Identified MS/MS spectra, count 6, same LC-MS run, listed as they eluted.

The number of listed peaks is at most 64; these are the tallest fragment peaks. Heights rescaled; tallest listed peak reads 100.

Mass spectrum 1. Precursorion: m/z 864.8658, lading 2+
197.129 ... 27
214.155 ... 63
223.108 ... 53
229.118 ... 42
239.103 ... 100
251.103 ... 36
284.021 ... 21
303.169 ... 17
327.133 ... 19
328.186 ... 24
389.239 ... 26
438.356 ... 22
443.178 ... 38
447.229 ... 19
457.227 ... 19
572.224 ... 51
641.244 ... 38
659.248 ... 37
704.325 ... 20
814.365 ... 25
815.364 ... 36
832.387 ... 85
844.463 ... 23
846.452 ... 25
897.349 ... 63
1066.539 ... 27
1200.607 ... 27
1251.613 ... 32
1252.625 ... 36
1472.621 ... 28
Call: IDVEGGNFPSEEESYG, 90%
PTMs: none
Marked peaks:
197.129 ... 27 "?"
214.155 ... 63 "?"
223.108 ... 53 "?"
229.118 ... 42 "b2"
239.103 ... 100 "y2"
251.103 ... 36 "?"
284.021 ... 21 "?"
303.169 ... 17 "?"
327.133 ... 19 "?"
328.186 ... 24 "b3"
389.239 ... 26 "?"
438.356 ... 22 "?"
443.178 ... 38 "internal PSEE"
447.229 ... 19 "?"
457.227 ... 19 "b4"
572.224 ... 51 "internal PSEEE"
641.244 ... 38 "?"
659.248 ... 37 "internal PSEEES"
704.325 ... 20 "?"
814.365 ... 25 "b8-H2O"
815.364 ... 36 "b8-NH3"
832.387 ... 85 "b8"
844.463 ... 23 "?"
846.452 ... 25 "?"
897.349 ... 63 "y8"
1066.539 ... 27 "?"
1200.607 ... 27 "?"
1251.613 ... 32 "?"
1252.625 ... 36 "?"
1472.621 ... 28 "b14-H2O"

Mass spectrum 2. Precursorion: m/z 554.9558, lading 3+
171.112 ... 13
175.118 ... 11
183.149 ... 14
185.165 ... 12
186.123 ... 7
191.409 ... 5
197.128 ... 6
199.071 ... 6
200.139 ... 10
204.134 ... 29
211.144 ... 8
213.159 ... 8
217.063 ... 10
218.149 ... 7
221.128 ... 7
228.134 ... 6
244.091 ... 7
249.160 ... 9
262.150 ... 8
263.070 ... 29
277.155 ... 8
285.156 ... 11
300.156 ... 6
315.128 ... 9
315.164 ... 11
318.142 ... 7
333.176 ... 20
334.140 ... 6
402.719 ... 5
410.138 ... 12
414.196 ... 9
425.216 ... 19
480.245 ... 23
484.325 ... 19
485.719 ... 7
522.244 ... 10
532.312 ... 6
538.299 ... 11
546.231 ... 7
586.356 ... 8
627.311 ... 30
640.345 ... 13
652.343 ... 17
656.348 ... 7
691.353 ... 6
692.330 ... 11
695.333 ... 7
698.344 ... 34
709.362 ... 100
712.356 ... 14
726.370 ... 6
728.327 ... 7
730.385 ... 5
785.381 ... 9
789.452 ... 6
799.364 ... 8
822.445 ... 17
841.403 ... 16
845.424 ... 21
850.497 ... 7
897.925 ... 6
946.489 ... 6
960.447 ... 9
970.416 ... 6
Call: INGELANEIGNLYSR, 99%
PTMs: none
Marked peaks:
171.112 ... 13 "?"
175.118 ... 11 "y1"
183.149 ... 14 "?"
185.165 ... 12 "?"
186.123 ... 7 "?"
191.409 ... 5 "?"
197.128 ... 6 "?"
199.071 ... 6 "?"
200.139 ... 10 "a2"
204.134 ... 29 "?"
211.144 ... 8 "?"
213.159 ... 8 "?"
217.063 ... 10 "?"
218.149 ... 7 "?"
221.128 ... 7 "?"
228.134 ... 6 "b2"
244.091 ... 7 "?"
249.160 ... 9 "?"
262.150 ... 8 "y2"
263.070 ... 29 "?"
277.155 ... 8 "?"
285.156 ... 11 "b3"
300.156 ... 6 "internal GEL"
315.128 ... 9 "internal ANE"
315.164 ... 11 "?"
318.142 ... 7 "?"
333.176 ... 20 "?"
334.140 ... 6 "?"
402.719 ... 5 "y7-H2O++"
410.138 ... 12 "?"
414.196 ... 9 "b4"
425.216 ... 19 "y3"
480.245 ... 23 "?"
484.325 ... 19 "?"
485.719 ... 7 "?"
522.244 ... 10 "?"
532.312 ... 6 "?"
538.299 ... 11 "y4"
546.231 ... 7 "?"
586.356 ... 8 "?"
627.311 ... 30 "?"
640.345 ... 13 "?"
652.343 ... 17 "y5"
656.348 ... 7 "?"
691.353 ... 6 "y6-H2O"
692.330 ... 11 "y6-NH3"
695.333 ... 7 "b7-NH3"
698.344 ... 34 "?"
709.362 ... 100 "y6"
712.356 ... 14 "b7"
726.370 ... 6 "?"
728.327 ... 7 "?"
730.385 ... 5 "?"
785.381 ... 9 "?"
789.452 ... 6 "?"
799.364 ... 8 "?"
822.445 ... 17 "y7"
841.403 ... 16 "b8"
845.424 ... 21 "?"
850.497 ... 7 "?"
897.925 ... 6 "?"
946.489 ... 6 "?"
960.447 ... 9 "?"
970.416 ... 6 "?"

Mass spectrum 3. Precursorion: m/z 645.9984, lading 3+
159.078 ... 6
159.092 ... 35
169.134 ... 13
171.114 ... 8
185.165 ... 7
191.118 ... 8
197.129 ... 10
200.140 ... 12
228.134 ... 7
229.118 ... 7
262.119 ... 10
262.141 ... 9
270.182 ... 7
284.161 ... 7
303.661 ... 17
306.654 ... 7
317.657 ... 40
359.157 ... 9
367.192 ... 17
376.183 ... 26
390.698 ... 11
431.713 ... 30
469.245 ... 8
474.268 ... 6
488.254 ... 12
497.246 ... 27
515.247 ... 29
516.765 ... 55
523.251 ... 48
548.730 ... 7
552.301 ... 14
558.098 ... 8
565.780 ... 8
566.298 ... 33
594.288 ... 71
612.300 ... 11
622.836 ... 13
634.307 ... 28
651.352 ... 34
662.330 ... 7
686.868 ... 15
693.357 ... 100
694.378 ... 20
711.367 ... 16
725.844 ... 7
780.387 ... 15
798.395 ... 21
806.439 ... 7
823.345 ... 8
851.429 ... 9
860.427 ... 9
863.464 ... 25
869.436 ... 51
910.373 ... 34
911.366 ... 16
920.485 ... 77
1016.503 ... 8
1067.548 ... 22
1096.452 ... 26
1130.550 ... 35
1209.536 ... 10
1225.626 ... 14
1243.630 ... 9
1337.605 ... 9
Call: AKEADPVSAFGGIVAFNDK, 99%
PTMs: none
Marked peaks:
159.078 ... 6 "internal SA"
159.092 ... 35 "?"
169.134 ... 13 "internal PV-CO"
171.114 ... 8 "internal GI"
185.165 ... 7 "?"
191.118 ... 8 "?"
197.129 ... 10 "internal PV"
200.140 ... 12 "b2"
228.134 ... 7 "internal GGI"
229.118 ... 7 "?"
262.119 ... 10 "internal FN"
262.141 ... 9 "y2"
270.182 ... 7 "internal GIV"
284.161 ... 7 "internal PVS"
303.661 ... 17 "?"
306.654 ... 7 "b6++"
317.657 ... 40 "?"
359.157 ... 9 "y3-NH3"
367.192 ... 17 "?"
376.183 ... 26 "y3"
390.698 ... 11 "b8-H2O++"
431.713 ... 30 "?"
469.245 ... 8 "?"
474.268 ... 6 "?"
488.254 ... 12 "?"
497.246 ... 27 "?"
515.247 ... 29 "b5"
516.765 ... 55 "?"
523.251 ... 48 "y4"
548.730 ... 7 "?"
552.301 ... 14 "?"
558.098 ... 8 "?"
565.780 ... 8 "b12++"
566.298 ... 33 "?"
594.288 ... 71 "y5"
612.300 ... 11 "b6"
622.836 ... 13 "?"
634.307 ... 28 "?"
651.352 ... 34 "?"
662.330 ... 7 "?"
686.868 ... 15 "?"
693.357 ... 100 "y6"
694.378 ... 20 "?"
711.367 ... 16 "b7"
725.844 ... 7 "?"
780.387 ... 15 "b8-H2O"
798.395 ... 21 "b8"
806.439 ... 7 "y7"
823.345 ... 8 "?"
851.429 ... 9 "b9-H2O"
860.427 ... 9 "?"
863.464 ... 25 "y8"
869.436 ... 51 "b9"
910.373 ... 34 "?"
911.366 ... 16 "?"
920.485 ... 77 "y9"
1016.503 ... 8 "b10"
1067.548 ... 22 "y10"
1096.452 ... 26 "?"
1130.550 ... 35 "b12"
1209.536 ... 10 "?"
1225.626 ... 14 "y12"
1243.630 ... 9 "b13"
1337.605 ... 9 "?"
Likely also present: REPNHVELGVLGALWSEHC[Carbamidomethyl]SYK, charge 4, m/z 646.07; its peaks: 497.246 is b4 | 634.307 is b5 | 823.345 is y6 | 910.373 is y7 | 1096.452 is y8 | 1209.536 is y9

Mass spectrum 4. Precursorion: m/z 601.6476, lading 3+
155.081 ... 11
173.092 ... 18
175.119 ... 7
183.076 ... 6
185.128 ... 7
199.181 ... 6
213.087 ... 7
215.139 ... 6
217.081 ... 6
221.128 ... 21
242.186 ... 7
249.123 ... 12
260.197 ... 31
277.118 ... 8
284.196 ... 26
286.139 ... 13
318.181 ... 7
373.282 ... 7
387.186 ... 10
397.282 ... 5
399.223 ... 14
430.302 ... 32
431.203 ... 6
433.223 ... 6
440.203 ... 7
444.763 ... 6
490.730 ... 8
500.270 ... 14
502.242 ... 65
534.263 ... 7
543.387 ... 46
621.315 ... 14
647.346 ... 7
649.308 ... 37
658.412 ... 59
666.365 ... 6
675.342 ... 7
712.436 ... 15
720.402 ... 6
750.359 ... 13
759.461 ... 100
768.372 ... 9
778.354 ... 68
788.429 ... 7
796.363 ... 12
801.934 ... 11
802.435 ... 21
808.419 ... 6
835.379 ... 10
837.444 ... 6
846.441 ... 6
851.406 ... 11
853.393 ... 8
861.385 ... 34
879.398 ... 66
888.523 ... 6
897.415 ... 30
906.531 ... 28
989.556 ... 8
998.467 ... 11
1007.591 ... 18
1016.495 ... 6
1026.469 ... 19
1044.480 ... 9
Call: EAYRFETFTDLGLIK, 99%
PTMs: none
Marked peaks:
155.081 ... 11 "?"
173.092 ... 18 "a2"
175.119 ... 7 "?"
183.076 ... 6 "b2-H2O"
185.128 ... 7 "?"
199.181 ... 6 "?"
213.087 ... 7 "?"
215.139 ... 6 "?"
217.081 ... 6 "internal TD"
221.128 ... 21 "internal TF-CO"
242.186 ... 7 "y2-H2O"
249.123 ... 12 "internal TF"
260.197 ... 31 "y2"
277.118 ... 8 "internal FE"
284.196 ... 26 "internal LGL"
286.139 ... 13 "internal DLG"
318.181 ... 7 "?"
373.282 ... 7 "y3"
387.186 ... 10 "internal TDLG"
397.282 ... 5 "internal LGLI"
399.223 ... 14 "internal DLGL"
430.302 ... 32 "y4"
431.203 ... 6 "?"
433.223 ... 6 "internal RFE"
440.203 ... 7 "b7-H2O++"
444.763 ... 6 "y8-H2O++"
490.730 ... 8 "?"
500.270 ... 14 "?"
502.242 ... 65 "b4-H2O"
534.263 ... 7 "?"
543.387 ... 46 "y5"
621.315 ... 14 "?"
647.346 ... 7 "?"
649.308 ... 37 "b5-H2O"
658.412 ... 59 "y6"
666.365 ... 6 "?"
675.342 ... 7 "?"
712.436 ... 15 "?"
720.402 ... 6 "y12++"
750.359 ... 13 "?"
759.461 ... 100 "y7"
768.372 ... 9 "a6"
778.354 ... 68 "b6-H2O"
788.429 ... 7 "?"
796.363 ... 12 "b6"
801.934 ... 11 "y13++"
802.435 ... 21 "?"
808.419 ... 6 "?"
835.379 ... 10 "?"
837.444 ... 6 "y14++"
846.441 ... 6 "?"
851.406 ... 11 "?"
853.393 ... 8 "?"
861.385 ... 34 "?"
879.398 ... 66 "b7-H2O"
888.523 ... 6 "y8-H2O"
897.415 ... 30 "b7"
906.531 ... 28 "y8"
989.556 ... 8 "y9-H2O"
998.467 ... 11 "?"
1007.591 ... 18 "y9"
1016.495 ... 6 "?"
1026.469 ... 19 "b8-H2O"
1044.480 ... 9 "b8"

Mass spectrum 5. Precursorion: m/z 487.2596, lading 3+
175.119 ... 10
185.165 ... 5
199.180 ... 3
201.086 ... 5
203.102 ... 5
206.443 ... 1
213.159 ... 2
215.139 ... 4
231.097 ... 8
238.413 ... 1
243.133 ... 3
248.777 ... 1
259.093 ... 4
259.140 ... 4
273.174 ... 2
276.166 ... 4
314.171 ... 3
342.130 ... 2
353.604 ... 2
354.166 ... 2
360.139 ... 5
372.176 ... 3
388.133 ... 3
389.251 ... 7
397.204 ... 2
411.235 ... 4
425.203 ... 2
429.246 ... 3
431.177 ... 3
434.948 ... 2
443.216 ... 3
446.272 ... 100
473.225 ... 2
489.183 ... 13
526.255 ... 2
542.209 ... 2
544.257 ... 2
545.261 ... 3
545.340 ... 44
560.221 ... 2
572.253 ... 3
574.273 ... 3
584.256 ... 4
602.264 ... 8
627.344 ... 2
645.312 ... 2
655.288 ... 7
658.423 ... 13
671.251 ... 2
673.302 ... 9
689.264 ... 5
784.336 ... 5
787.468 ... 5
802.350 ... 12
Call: TEEEIAELVGLTR, 99%
PTMs: none
Marked peaks:
175.119 ... 10 "y1"
185.165 ... 5 "internal LV-CO"
199.180 ... 3 "?"
201.086 ... 5 "internal AE"
203.102 ... 5 "a2"
206.443 ... 1 "?"
213.159 ... 2 "internal LV"
215.139 ... 4 "internal LT"
231.097 ... 8 "b2"
238.413 ... 1 "?"
243.133 ... 3 "internal EI"
248.777 ... 1 "?"
259.093 ... 4 "internal EE"
259.140 ... 4 "y2-NH3"
273.174 ... 2 "y5++"
276.166 ... 4 "y2"
314.171 ... 3 "internal EIA"
342.130 ... 2 "b3-H2O"
353.604 ... 2 "?"
354.166 ... 2 "internal EEI-H2O"
360.139 ... 5 "b3"
372.176 ... 3 "internal EEI"
388.133 ... 3 "internal EEE"
389.251 ... 7 "y3"
397.204 ... 2 "?"
411.235 ... 4 "?"
425.203 ... 2 "?"
429.246 ... 3 "y4-NH3"
431.177 ... 3 "?"
434.948 ... 2 "?"
443.216 ... 3 "internal EEIA"
446.272 ... 100 "y4"
473.225 ... 2 "?"
489.183 ... 13 "b4"
526.255 ... 2 "?"
542.209 ... 2 "?"
544.257 ... 2 "?"
545.261 ... 3 "?"
545.340 ... 44 "y5"
560.221 ... 2 "?"
572.253 ... 3 "?"
574.273 ... 3 "a5"
584.256 ... 4 "b5-H2O"
602.264 ... 8 "b5"
627.344 ... 2 "?"
645.312 ... 2 "a6"
655.288 ... 7 "b6-H2O"
658.423 ... 13 "y6"
671.251 ... 2 "?"
673.302 ... 9 "b6"
689.264 ... 5 "?"
784.336 ... 5 "b7-H2O"
787.468 ... 5 "y7"
802.350 ... 12 "b7"

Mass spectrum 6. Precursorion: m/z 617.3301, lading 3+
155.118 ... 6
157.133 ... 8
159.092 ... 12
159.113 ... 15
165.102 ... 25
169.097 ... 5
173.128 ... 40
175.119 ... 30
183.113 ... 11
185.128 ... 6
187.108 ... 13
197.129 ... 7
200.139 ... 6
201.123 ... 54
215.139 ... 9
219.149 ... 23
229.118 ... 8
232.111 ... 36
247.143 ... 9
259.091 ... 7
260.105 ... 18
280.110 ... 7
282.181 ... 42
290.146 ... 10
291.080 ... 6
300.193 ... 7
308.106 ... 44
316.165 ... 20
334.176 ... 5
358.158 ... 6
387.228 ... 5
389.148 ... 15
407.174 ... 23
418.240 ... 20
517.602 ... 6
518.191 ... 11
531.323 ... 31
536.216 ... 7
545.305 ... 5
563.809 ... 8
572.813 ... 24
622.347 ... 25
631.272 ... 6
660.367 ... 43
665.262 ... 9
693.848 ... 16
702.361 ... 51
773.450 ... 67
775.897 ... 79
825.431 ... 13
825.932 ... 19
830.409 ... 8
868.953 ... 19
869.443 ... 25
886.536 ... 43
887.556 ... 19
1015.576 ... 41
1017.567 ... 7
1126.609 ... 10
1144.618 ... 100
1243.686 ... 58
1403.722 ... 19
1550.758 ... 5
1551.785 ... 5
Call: LSVFC[Carbamidomethyl]VEEILELKDR, 99%
PTMs: carbamidomethylation on C5
Marked peaks:
155.118 ... 6 "?"
157.133 ... 8 "?"
159.092 ... 12 "?"
159.113 ... 15 "internal SV-CO"
165.102 ... 25 "?"
169.097 ... 5 "internal SV-H2O"
173.128 ... 40 "a2"
175.119 ... 30 "y1"
183.113 ... 11 "b2-H2O"
185.128 ... 6 "?"
187.108 ... 13 "internal SV"
197.129 ... 7 "?"
200.139 ... 6 "?"
201.123 ... 54 "b2"
215.139 ... 9 "?"
219.149 ... 23 "internal VF-CO"
229.118 ... 8 "internal VE"
232.111 ... 36 "internal C[Carbamidomethyl]V-CO"
247.143 ... 9 "internal VF"
259.091 ... 7 "internal EE"
260.105 ... 18 "internal C[Carbamidomethyl]V"
280.110 ... 7 "internal FC[Carbamidomethyl]-CO"
282.181 ... 42 "b3-H2O"
290.146 ... 10 "y2"
291.080 ... 6 "?"
300.193 ... 7 "b3"
308.106 ... 44 "internal FC[Carbamidomethyl]"
316.165 ... 20 "internal SVF-H2O"
334.176 ... 5 "internal SVF"
358.158 ... 6 "internal VEE"
387.228 ... 5 "y6++"
389.148 ... 15 "internal C[Carbamidomethyl]VE"
407.174 ... 23 "internal VFC[Carbamidomethyl]"
418.240 ... 20 "y3"
517.602 ... 6 "y12+++"
518.191 ... 11 "internal C[Carbamidomethyl]VEE"
531.323 ... 31 "y4"
536.216 ... 7 "internal FC[Carbamidomethyl]VE"
545.305 ... 5 "?"
563.809 ... 8 "y9-H2O++"
572.813 ... 24 "y9++"
622.347 ... 25 "y10++"
631.272 ... 6 "?"
660.367 ... 43 "y5"
665.262 ... 9 "?"
693.848 ... 16 "y11-NH3++"
702.361 ... 51 "y11++"
773.450 ... 67 "y6"
775.897 ... 79 "y12++"
825.431 ... 13 "y13++"
825.932 ... 19 "y13++ isotope"
830.409 ... 8 "?"
868.953 ... 19 "y14++"
869.443 ... 25 "?"
886.536 ... 43 "y7"
887.556 ... 19 "?"
1015.576 ... 41 "y8"
1017.567 ... 7 "?"
1126.609 ... 10 "y9-H2O"
1144.618 ... 100 "y9"
1243.686 ... 58 "y10"
1403.722 ... 19 "y11"
1550.758 ... 5 "?"
1551.785 ... 5 "?"

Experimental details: Biological source: Aquifex aeolicus. The proteins were cleaved with trypsin. Instrument: Q Exactive, HCD.